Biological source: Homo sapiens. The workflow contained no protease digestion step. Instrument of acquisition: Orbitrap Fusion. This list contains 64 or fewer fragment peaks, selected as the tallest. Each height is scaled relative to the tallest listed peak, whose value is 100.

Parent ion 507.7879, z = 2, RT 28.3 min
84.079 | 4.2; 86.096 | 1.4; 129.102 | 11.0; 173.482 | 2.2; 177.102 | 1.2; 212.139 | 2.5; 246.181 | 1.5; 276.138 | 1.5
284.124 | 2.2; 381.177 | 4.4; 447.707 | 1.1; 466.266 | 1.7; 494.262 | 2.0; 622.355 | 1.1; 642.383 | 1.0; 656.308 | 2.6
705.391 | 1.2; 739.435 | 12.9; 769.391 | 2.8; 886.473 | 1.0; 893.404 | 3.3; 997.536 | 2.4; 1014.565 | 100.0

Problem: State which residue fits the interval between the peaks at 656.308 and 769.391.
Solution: The spacing of 113.083 matches leucine or isoleucine (L/I), whose residue mass is 113.084.

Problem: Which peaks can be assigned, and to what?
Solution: [(246.181, "y2"), (642.383, "y6"), (739.435, "y7"), (886.473, "y8"), (276.138, "b2"), (656.308, "b6"), (769.391, "b7"), (212.139, "b2-CH4SO"), (705.391, "b7-CH4SO"), (1014.565, "parent"), (86.096, "imm. L/I")]

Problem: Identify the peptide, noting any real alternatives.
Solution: KM[Oxidation]PPGEIKV
How sure: 99%
Other contenders: none found

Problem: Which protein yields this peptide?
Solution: NADH dehydrogenase [ubiquinone] iron-sulfur protein 2, mitochondrial (NDUFS2, O75306), residues 350 to 358.

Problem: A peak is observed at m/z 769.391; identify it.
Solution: Assignment for m/z 769.391: b7, i.e. the first 7 residues (KMPPGEI), charge 1+.